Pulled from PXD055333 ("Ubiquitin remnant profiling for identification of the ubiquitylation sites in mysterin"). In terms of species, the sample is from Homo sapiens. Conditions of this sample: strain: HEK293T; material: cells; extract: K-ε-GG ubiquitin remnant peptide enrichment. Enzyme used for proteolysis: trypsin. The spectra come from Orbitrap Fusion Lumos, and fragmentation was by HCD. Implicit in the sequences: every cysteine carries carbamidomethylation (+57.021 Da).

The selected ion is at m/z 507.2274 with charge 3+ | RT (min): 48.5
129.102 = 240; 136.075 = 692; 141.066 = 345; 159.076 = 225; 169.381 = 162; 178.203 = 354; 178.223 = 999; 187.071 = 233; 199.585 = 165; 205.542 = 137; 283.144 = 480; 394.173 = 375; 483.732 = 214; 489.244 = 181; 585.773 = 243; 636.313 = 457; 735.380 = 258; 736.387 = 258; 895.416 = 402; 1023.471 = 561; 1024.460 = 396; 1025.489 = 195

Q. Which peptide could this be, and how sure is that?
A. ADYFGACVK(gg)CSK
Match confidence: 99%

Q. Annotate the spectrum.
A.
ion	m/z
y3	394.173
y4	636.313
y5	735.380
y6	895.416
y7++	483.732
y8	1023.471
y9++	585.773
b2	187.071
y1-H2O	129.102
a2	159.076
immonium Y	136.075

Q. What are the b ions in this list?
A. b2.

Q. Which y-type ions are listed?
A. y3, y4, y5, y6, y7, y8 and y9.